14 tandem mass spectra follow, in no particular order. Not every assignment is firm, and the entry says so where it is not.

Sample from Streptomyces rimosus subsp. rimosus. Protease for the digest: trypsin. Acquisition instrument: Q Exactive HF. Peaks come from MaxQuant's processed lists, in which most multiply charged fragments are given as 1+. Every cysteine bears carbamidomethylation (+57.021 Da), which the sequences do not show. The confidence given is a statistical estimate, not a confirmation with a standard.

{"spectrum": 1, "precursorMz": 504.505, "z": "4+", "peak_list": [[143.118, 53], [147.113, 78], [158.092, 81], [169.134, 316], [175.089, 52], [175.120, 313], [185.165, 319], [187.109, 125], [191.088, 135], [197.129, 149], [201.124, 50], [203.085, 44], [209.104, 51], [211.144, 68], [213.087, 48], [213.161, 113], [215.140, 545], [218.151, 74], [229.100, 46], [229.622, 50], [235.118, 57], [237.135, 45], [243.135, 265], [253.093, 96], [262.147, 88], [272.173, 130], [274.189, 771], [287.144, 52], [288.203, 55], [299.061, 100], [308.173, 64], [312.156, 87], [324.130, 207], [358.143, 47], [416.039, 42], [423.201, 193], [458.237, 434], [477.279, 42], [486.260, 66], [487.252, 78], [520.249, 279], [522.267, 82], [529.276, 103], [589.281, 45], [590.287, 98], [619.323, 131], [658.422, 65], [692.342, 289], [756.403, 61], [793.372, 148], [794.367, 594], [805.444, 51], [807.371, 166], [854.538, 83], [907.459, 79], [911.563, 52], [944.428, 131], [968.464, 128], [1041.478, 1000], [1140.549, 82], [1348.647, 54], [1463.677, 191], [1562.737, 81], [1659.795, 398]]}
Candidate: IELPVDAHVPHDYAPGER 99%
Fragment annotation: 158.092 = y1-NH3 | 169.134 = internal-PV-CO | 175.120 = y1 | 197.129 = internal-PV | 209.104 = internal-AH | 211.144 = internal-LP | 215.140 = a2 | 229.622 = y4²⁺ | 235.118 = internal-PH | 237.135 = internal-HV | 243.135 = b2 | 253.093 = internal-HD | 308.173 = internal-AHV | 312.156 = internal-PVD | 324.130 = internal-DAH | 423.201 = internal-VDAH | 458.237 = y4 | 529.276 = y5 | 619.323 = internal-PVDAHV | 692.342 = y6 | 807.371 = y7 | 944.428 = y8 | 1041.478 = y9 | 1140.549 = y10 | 1348.647 = y12 | 1463.677 = y13 | 1562.737 = y14 | 1659.795 = y15

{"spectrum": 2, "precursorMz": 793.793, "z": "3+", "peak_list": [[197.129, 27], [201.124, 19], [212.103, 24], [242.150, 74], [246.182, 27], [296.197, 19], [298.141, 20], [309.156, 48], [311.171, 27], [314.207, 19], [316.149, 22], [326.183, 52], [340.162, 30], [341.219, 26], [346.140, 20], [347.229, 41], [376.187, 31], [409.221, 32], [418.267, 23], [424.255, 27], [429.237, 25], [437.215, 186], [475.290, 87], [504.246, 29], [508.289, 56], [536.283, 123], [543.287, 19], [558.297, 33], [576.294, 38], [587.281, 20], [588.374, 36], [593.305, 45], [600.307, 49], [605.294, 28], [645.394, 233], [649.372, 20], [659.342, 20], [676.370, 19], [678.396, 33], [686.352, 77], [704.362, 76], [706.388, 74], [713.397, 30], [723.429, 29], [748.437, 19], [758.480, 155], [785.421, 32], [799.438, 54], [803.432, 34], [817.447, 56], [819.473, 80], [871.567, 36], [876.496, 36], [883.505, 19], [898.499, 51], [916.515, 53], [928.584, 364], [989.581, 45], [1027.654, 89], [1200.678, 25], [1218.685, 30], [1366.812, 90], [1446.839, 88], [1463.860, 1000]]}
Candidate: GALFDTVIVPPNQVGILGIGATVK 99%
Fragment annotation: 197.129 = internal-VP | 201.124 = y4-NH3²⁺ | 212.103 = internal-PN | 242.150 = b3 | 246.182 = y2 | 296.197 = internal-TVI-H2O | 298.141 = internal-DTV-H2O | 309.156 = internal-PPN | 314.207 = internal-TVI | 316.149 = internal-DTV | 340.162 = internal-PNQ | 341.219 = internal-GILG | 347.229 = y3 | 376.187 = internal-LFD | 418.267 = y4 | 429.237 = internal-DTVI | 437.215 = internal-PPNQ | 475.290 = y5 | 504.246 = b5 | 536.283 = internal-PPNQV | 587.281 = b6-H2O | 588.374 = y6 | 593.305 = internal-PPNQVG | 605.294 = b6 | 645.394 = y7 | 676.370 = a7 | 686.352 = b7-H2O | 704.362 = b7 | 723.429 = y15-H2O²⁺ | 758.480 = y8 | 799.438 = b8-H2O | 817.447 = b8 | 871.567 = y9 | 898.499 = b9-H2O | 916.515 = b9 | 928.584 = y10 | 1027.654 = y11 | 1366.812 = y14 | 1446.839 = y15-NH3 | 1463.860 = y15

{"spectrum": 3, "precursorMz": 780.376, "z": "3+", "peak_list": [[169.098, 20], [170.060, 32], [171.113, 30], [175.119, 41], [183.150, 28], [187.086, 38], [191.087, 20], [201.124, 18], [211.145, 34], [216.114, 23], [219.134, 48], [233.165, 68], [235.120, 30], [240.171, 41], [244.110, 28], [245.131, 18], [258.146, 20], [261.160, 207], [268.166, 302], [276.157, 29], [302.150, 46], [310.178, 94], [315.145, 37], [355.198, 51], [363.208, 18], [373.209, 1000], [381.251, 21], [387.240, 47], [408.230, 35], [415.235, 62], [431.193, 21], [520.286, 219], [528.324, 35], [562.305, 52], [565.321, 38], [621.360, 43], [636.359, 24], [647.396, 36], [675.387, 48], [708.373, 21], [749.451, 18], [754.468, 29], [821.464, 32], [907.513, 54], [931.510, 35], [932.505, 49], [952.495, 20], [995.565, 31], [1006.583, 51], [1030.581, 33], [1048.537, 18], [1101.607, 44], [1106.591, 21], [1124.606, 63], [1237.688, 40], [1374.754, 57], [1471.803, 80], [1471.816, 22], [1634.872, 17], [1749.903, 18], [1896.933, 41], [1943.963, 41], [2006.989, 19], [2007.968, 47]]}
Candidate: AGWQM(+15.99)DYPHIENFLTPLYK 99%
Fragment annotation: 310.178 = y2 | 315.145 = b3 | 621.360 = y5 | 995.565 = y8 | 1106.591 = y9-H2O | 1124.606 = y9 | 1237.688 = y10 | 1374.754 = y11 | 1471.803 = y12 | 1634.872 = y13 | 1749.903 = y14 | 1896.933 = y15 | 2006.989 = y16-H2O | 2007.968 = y16-NH3

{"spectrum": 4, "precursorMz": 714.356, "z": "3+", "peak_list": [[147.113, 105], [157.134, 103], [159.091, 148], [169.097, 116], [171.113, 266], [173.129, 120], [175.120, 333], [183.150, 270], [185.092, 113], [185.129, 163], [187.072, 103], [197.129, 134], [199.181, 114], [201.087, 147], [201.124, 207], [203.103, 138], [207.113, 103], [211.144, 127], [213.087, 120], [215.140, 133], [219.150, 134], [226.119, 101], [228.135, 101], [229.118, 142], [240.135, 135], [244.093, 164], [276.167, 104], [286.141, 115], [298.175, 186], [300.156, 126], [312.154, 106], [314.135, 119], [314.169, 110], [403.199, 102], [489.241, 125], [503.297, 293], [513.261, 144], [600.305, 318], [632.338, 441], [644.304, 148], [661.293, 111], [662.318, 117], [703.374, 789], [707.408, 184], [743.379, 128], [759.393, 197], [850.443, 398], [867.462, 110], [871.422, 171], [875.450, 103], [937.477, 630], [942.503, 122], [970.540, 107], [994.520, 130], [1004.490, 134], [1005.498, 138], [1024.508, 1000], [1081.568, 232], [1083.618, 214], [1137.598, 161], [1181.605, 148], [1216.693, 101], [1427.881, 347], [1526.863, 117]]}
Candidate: TTINTMVDQLSSFAEQVTR 99%
Fragment annotation: 173.129 = internal-LS-CO | 175.120 = y1 | 185.092 = b2-H2O | 197.129 = internal-TI-H2O | 201.087 = internal-AE | 201.124 = internal-LS | 203.103 = b2 | 215.140 = internal-TI | 228.135 = internal-IN | 244.093 = internal-DQ | 276.167 = y2 | 298.175 = b3-H2O | 503.297 = y4 | 513.261 = b5-H2O | 632.338 = y5 | 644.304 = b6-H2O | 662.318 = b6 | 703.374 = y6 | 743.379 = b7-H2O | 850.443 = y7 | 937.477 = y8 | 1004.490 = b9 | 1005.498 = b9 M+1 | 1024.508 = y9 | 1137.598 = y10

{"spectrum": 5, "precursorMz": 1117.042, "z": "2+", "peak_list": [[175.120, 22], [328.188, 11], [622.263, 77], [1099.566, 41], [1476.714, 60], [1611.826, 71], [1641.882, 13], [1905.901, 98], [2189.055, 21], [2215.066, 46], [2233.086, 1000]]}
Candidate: LVDVSQDVIIREEDCGTER 60%
Fragment annotation: 175.120 = y1 | 328.188 = b3 | 622.263 = y5 | 1476.714 = y12 | 1611.826 = b14 | 1905.901 = y16 | 2233.086 = precursor

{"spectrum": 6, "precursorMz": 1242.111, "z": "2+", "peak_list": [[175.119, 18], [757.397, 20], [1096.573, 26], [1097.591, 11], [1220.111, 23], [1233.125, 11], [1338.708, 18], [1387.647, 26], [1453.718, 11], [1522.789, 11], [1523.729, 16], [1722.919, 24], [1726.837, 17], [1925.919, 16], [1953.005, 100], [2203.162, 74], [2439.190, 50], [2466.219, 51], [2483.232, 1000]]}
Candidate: TGWADTELRDLEPIEQAPNTAR 90%
Fragment annotation: 175.119 = y1 | 757.397 = y7 | 1096.573 = y10 | 1233.125 = precursor-H2O²⁺ | 1338.708 = y12 | 1387.647 = b12 | 1453.718 = y13 | 1722.919 = y15 | 1726.837 = b15 | 1925.919 = b17 | 1953.005 = y17 | 2483.232 = precursor

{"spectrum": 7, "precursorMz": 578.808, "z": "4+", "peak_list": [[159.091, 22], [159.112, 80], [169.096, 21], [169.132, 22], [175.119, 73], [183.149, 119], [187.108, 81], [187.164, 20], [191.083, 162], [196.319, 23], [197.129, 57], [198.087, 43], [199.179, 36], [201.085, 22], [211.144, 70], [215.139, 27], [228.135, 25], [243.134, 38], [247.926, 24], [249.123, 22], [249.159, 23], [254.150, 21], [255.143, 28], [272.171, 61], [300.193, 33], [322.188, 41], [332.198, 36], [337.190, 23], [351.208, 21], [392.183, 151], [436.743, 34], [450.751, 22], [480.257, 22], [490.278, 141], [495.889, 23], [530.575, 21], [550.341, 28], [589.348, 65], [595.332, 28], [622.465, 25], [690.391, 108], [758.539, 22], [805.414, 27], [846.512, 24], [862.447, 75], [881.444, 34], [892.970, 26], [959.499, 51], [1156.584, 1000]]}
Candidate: ELIAWLPAMLGTGPGDTVAFPR 90%
Fragment annotation: 159.091 = imm W | 169.096 = internal-PA | 175.119 = y1 | 183.149 = internal-LP-CO | 211.144 = internal-LP | 215.139 = a2 | 243.134 = b2 | 255.143 = y2-NH3 | 272.171 = y2 | 337.190 = y6-NH3²⁺ | 480.257 = y9²⁺ | 490.278 = y4 | 589.348 = y5 | 595.332 = b5-H2O | 690.391 = y6 | 805.414 = y7 | 862.447 = y8 | 959.499 = y9 | 1156.584 = y12-H2O

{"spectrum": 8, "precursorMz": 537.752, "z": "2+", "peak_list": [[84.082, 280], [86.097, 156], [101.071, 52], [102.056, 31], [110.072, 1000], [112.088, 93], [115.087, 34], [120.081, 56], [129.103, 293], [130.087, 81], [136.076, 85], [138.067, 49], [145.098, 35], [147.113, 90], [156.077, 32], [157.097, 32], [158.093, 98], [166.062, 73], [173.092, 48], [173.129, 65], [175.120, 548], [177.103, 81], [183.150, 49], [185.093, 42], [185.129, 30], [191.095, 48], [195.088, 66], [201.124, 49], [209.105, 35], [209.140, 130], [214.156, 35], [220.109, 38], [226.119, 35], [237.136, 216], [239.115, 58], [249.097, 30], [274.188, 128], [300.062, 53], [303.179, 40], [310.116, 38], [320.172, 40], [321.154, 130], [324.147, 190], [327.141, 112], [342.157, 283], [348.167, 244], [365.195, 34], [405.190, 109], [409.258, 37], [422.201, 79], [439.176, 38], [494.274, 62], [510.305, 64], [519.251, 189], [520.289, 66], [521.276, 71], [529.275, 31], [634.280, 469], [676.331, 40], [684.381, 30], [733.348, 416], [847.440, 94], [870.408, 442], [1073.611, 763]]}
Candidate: GFHVDSEAGR 99%
Fragment annotation: 102.056 = imm E | 110.072 = imm H | 112.088 = imm R-NH3 | 120.081 = imm F | 158.093 = y1-NH3 | 175.120 = y1 | 177.103 = a2 | 209.140 = internal-HV-CO | 237.136 = internal-HV | 303.179 = y3 | 324.147 = b3-H2O | 342.157 = b3 | 519.251 = y5 | 634.280 = y6 | 733.348 = y7 | 870.408 = y8

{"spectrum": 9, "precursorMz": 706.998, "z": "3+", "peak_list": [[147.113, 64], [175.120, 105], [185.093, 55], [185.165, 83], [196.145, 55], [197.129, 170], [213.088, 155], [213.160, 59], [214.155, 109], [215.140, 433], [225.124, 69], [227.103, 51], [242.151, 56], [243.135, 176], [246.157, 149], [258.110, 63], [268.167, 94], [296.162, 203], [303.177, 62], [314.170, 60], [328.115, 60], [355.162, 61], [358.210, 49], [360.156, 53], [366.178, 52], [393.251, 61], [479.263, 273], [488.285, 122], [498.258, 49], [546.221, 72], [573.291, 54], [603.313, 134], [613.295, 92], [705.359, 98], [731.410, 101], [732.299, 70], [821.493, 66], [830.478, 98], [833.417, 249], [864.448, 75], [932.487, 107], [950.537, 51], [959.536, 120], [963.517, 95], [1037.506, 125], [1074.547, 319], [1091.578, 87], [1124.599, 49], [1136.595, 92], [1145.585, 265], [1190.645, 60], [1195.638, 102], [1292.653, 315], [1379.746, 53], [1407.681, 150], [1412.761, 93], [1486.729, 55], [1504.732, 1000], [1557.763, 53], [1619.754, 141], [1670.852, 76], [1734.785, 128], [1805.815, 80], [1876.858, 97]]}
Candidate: ELAADDPDFADEVKDLEAR 99%
Fragment annotation: 175.120 = y1 | 185.093 = internal-DP-CO | 213.088 = internal-DP | 215.140 = a2 | 225.124 = b2-H2O | 243.135 = b2 | 246.157 = y2 | 258.110 = internal-AAD | 296.162 = b3-H2O | 314.170 = b3 | 328.115 = internal-DDP | 360.156 = internal-PDF | 488.285 = y4 | 546.221 = internal-PDFAD | 573.291 = y10²⁺ | 603.313 = y5 | 731.410 = y6 | 830.478 = y7 | 1074.547 = y9 | 1145.585 = y10 | 1292.653 = y11 | 1407.681 = y12 | 1486.729 = y13-H2O | 1504.732 = y13 | 1619.754 = y14 | 1734.785 = y15 | 1805.815 = y16 | 1876.858 = y17

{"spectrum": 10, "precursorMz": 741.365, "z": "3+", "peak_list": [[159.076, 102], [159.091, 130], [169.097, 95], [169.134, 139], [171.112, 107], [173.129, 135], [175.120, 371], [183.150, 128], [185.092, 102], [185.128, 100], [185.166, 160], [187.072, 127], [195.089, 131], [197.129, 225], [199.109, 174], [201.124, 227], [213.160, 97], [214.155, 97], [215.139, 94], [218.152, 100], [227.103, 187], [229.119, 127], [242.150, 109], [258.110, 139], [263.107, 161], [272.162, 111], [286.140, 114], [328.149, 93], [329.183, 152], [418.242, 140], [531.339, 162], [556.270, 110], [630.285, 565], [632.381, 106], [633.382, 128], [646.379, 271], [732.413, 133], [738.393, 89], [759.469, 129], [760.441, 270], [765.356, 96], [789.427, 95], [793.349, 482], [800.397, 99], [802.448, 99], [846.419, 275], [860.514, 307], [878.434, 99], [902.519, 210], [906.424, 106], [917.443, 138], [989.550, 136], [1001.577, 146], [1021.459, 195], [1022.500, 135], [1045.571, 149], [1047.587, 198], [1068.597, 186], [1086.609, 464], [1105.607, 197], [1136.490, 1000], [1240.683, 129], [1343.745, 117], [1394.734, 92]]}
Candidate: DRTQEYLDDPETLDSILAK 99%
Fragment annotation: 201.124 = y2-NH3 | 218.152 = y2 | 328.149 = internal-PET | 630.285 = b5 | 646.379 = y6 | 759.469 = y7 | 765.356 = a6 | 793.349 = b6 | 860.514 = y8 | 878.434 = a7 | 906.424 = b7 | 989.550 = y9 | 1021.459 = b8 | 1068.597 = y10-H2O | 1086.609 = y10 | 1136.490 = b9

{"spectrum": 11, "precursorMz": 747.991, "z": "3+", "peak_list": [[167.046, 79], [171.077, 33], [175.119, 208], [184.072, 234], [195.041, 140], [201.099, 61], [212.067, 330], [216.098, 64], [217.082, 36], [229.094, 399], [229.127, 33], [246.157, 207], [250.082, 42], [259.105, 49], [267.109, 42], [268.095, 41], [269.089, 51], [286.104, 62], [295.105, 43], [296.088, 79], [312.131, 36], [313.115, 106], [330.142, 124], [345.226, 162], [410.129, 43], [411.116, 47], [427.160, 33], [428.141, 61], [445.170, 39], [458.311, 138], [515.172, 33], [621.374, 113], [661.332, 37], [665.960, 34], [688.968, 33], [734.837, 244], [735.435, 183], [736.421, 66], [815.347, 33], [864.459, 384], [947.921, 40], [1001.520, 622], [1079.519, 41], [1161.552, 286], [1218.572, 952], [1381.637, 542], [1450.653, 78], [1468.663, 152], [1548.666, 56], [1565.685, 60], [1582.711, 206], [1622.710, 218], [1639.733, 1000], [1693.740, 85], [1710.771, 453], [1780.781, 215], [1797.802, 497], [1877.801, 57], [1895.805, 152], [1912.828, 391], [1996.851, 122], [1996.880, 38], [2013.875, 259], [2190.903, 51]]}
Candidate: NNTDSAGNSYGCHENYLVAR 99%
Fragment annotation: 175.119 = y1 | 201.099 = a2 | 212.067 = b2-NH3 | 216.098 = internal-NT | 217.082 = internal-TD | 229.094 = b2 | 229.127 = y2-NH3 | 246.157 = y2 | 259.105 = internal-GNS | 267.109 = internal-HE | 312.131 = b3-H2O | 313.115 = b3-NH3 | 330.142 = b3 | 345.226 = y3 | 427.160 = b4-H2O | 428.141 = b4-NH3 | 445.170 = b4 | 458.311 = y4 | 515.172 = b5-NH3 | 621.374 = y5 | 734.837 = y12²⁺ | 864.459 = y7 | 947.921 = y17-H2O²⁺ | 1001.520 = y8 | 1161.552 = y9 | 1218.572 = y10 | 1381.637 = y11 | 1450.653 = y12-H2O | 1468.663 = y12 | 1565.685 = y13-NH3 | 1582.711 = y13 | 1622.710 = y14-NH3 | 1639.733 = y14 | 1693.740 = y15-NH3 | 1710.771 = y15 | 1780.781 = y16-NH3 | 1797.802 = y16 | 1895.805 = y17-NH3 | 1912.828 = y17 | 1996.851 = y18-NH3 | 2013.875 = y18

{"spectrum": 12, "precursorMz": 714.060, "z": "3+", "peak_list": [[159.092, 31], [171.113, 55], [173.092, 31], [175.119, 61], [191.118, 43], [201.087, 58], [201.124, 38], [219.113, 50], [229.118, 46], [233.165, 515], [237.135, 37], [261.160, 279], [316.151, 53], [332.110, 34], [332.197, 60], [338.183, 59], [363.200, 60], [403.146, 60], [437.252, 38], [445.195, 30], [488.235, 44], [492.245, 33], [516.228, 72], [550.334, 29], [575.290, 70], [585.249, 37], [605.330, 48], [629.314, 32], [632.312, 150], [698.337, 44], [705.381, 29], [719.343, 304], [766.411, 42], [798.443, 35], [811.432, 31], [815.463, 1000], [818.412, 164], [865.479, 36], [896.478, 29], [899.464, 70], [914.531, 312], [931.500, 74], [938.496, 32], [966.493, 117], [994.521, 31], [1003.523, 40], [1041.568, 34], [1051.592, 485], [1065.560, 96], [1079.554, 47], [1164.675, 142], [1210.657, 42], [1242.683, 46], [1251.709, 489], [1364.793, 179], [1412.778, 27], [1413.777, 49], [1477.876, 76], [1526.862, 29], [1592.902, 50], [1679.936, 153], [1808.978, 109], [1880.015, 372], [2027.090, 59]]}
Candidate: LFAESDLISLHVPLLESTR 99%
Fragment annotation: 173.092 = internal-AE-CO | 175.119 = y1 | 191.118 = internal-FA-CO | 201.087 = internal-AE | 201.124 = internal-IS | 219.113 = internal-FA | 229.118 = internal-DL | 233.165 = a2 | 237.135 = internal-HV | 261.160 = b2 | 316.151 = internal-SDL | 332.110 = internal-ESD | 332.197 = b3 | 338.183 = internal-SLH | 363.200 = y3 | 403.146 = internal-AESD | 437.252 = internal-SLHV | 445.195 = internal-ESDL | 492.245 = y4 | 605.330 = y5 | 798.443 = y7-NH3 | 815.463 = y7 | 896.478 = y16-NH3²⁺ | 914.531 = y8 | 931.500 = y17-H2O²⁺ | 1051.592 = y9 | 1164.675 = y10 | 1251.709 = y11 | 1364.793 = y12 | 1477.876 = y13 | 1592.902 = y14 | 1679.936 = y15 | 1808.978 = y16 | 1880.015 = y17 | 2027.090 = y18

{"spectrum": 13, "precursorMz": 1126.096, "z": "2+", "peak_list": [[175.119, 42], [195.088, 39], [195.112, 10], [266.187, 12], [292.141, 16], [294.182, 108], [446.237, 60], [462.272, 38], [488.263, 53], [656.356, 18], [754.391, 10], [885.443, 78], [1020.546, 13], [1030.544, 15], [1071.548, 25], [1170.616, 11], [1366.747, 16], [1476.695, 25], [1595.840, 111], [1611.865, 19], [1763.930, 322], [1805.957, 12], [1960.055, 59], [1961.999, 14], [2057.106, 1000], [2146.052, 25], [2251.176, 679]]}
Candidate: GHPPVPAPGSAIVSVPGLGDAAER 90%
Fragment annotation: 175.119 = y1 | 195.088 = b2 | 195.112 = internal-PP | 292.141 = b3 | 294.182 = internal-PPV | 446.237 = y4 | 462.272 = internal-PPVPA | 488.263 = b5 | 656.356 = b7 | 885.443 = y9 | 1020.546 = y22-NH3²⁺ | 1071.548 = y11 | 1170.616 = y12 | 1366.747 = b15 | 1595.840 = y17 | 1763.930 = y19 | 1805.957 = b20 | 1960.055 = y21 | 2057.106 = y22 | 2251.176 = precursor

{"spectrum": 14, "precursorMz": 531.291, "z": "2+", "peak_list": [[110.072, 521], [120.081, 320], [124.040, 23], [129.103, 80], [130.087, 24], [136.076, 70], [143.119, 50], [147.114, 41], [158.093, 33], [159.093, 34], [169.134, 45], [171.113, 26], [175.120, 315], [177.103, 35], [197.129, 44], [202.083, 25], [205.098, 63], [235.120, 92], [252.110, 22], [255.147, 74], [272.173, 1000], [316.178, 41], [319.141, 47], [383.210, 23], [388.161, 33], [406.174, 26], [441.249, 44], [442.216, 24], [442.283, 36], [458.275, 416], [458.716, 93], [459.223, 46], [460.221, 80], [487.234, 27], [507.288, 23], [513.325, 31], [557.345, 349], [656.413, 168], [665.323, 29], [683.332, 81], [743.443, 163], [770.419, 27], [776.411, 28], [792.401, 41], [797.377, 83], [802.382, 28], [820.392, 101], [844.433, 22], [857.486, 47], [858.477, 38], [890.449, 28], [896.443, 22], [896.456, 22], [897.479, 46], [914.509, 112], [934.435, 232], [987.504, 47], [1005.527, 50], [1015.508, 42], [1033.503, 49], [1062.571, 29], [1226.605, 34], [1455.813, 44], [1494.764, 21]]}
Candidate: FGNSVVPVSR 99%
Fragment annotation: 120.081 = imm F | 158.093 = y1-NH3 | 175.120 = y1 | 177.103 = a2 | 205.098 = b2 | 319.141 = b3 | 388.161 = b4-H2O | 406.174 = b4 | 441.249 = y4-NH3 | 458.275 = y4 | 487.234 = b5-H2O | 557.345 = y5 | 656.413 = y6 | 743.443 = y7 | 857.486 = y8 | 897.479 = y9-NH3 | 914.509 = y9